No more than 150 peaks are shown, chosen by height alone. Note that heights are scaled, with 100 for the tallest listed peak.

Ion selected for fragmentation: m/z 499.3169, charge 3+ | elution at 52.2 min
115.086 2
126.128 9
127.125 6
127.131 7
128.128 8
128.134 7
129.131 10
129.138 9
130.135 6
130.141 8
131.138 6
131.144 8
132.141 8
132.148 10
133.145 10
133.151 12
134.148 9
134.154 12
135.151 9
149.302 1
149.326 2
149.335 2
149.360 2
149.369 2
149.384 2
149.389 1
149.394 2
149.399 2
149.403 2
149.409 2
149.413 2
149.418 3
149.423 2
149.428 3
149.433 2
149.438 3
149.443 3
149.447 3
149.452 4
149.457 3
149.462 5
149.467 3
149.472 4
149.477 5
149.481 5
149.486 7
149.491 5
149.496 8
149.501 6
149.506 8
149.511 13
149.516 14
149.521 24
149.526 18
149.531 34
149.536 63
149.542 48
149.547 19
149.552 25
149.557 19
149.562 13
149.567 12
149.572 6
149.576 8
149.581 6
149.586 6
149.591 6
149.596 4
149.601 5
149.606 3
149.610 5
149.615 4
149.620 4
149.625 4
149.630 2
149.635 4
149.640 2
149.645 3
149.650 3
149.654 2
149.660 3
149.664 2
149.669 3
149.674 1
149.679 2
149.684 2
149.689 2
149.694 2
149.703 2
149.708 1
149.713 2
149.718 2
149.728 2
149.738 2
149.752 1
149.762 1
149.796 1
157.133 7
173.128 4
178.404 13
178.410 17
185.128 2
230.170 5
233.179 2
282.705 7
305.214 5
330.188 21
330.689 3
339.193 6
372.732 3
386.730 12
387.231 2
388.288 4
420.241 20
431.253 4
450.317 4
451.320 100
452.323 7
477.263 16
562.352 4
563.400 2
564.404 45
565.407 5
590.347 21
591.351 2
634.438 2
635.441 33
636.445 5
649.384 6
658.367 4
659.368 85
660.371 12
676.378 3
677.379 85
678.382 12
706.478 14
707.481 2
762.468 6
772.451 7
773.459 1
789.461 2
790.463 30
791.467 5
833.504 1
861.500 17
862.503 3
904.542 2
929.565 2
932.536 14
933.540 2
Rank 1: [+304.2071]-N[+0.9840]GLSLAALK[+304.2071]
Confidence: near certain
Modified residues: a TMTpro tag on the N-terminus, deamidation on N1 and a TMTpro tag on K9; Theoretical neutral mass: 1494.9267 Da; Bonds covered: 8 of 8; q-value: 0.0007; Source protein: Histone H1.5 (H1-5, P16401); Protein positions: 58-66; Precursor neutral mass: 1494.929 Da
Assigned peaks: 126.13 -> tag reporter, 127.13 -> tag reporter, 127.13 -> tag reporter, 128.13 -> tag reporter, 128.13 -> tag reporter, 129.13 -> tag reporter, 129.14 -> tag reporter, 130.14 -> tag reporter, 130.14 -> tag reporter, 131.14 -> tag reporter, 131.14 -> tag reporter, 132.14 -> tag reporter, 132.15 -> tag reporter, 133.15 -> tag reporter, 133.15 -> tag reporter, 134.15 -> tag reporter, 134.15 -> tag reporter, 135.15 -> tag reporter, 157.13 -> LA-CO internal, 185.13 -> LA internal, 282.71 -> y(2)(2+), 305.21 -> whole tag, 420.24 -> b(1), 451.32 -> y(1), 452.32 -> y(1)+i, 477.26 -> b(2), 562.35 -> a(3), 564.40 -> y(2), 565.41 -> y(2)+i, 590.35 -> b(3), 591.35 -> b(3)+i, 635.44 -> y(3), 636.45 -> y(3)+i, 649.38 -> a(4), 659.37 -> b(4)-H2O, 660.37 -> b(4)-H2O+i, 677.38 -> b(4), 678.38 -> b(4)+i, 706.48 -> y(4), 707.48 -> y(4)+i, 762.47 -> a(5), 772.45 -> b(5)-H2O, 773.46 -> b(5)-H2O+i, 790.46 -> b(5), 791.47 -> b(5)+i, 833.50 -> a(6), 861.50 -> b(6), 862.50 -> b(6)+i, 904.54 -> a(7), 932.54 -> b(7), 933.54 -> b(7)+i

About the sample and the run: The origin of the sample is Homo sapiens. The proteins were cleaved with trypsin. The spectra come from Orbitrap Fusion Lumos, and fragmentation was by HCD.